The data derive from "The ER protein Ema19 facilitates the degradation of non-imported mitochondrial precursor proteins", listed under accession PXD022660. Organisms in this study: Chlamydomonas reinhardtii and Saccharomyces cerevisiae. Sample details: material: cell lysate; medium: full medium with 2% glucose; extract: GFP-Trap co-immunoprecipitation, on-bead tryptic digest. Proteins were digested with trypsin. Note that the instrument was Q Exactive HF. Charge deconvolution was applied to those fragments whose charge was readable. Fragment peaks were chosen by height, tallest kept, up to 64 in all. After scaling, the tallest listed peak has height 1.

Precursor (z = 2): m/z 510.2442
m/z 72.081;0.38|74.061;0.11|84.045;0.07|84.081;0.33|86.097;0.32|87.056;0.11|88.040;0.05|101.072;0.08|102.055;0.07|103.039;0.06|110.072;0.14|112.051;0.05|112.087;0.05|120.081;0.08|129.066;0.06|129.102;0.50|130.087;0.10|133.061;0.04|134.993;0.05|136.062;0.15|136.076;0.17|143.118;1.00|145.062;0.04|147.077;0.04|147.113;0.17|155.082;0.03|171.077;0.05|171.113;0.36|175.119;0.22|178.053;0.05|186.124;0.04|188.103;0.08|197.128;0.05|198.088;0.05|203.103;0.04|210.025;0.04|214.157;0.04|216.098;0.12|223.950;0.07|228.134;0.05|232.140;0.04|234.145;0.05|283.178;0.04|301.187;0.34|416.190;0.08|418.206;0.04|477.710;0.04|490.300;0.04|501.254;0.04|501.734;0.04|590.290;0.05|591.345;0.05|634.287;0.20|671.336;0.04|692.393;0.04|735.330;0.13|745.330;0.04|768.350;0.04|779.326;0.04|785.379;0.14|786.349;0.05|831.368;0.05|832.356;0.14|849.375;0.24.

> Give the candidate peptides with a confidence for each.
1. AVNTGM(+15.99)EPGK, 0.99

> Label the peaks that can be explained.
* 72.08 = Imm-V
* 74.06 = Imm-T
* 84.05 = Imm-E-H2O
* 84.08 = Imm-K-NH3
* 87.06 = Imm-N
* 102.06 = Imm-E
* 129.10 = y1-H2O
* 130.09 = y1-NH3
* 143.12 = a2
* 147.11 = y1
* 155.08 = int PG
* 171.11 = b2
* 186.12 = y2-H2O
* 188.10 = int NT-CO
* 198.09 = int NT-H2O
* 216.10 = int NT
* 283.18 = y3-H2O
* 301.19 = y3
* 416.19 = y8-H2O(2+)
* 501.73 = precursor-NH3(2+)
* 634.29 = y6
* 671.34 = y7-CH4SO
* 735.33 = y7
* 785.38 = y8-CH4SO
* 831.37 = y8-H2O
* 832.36 = y8-NH3
* 849.38 = y8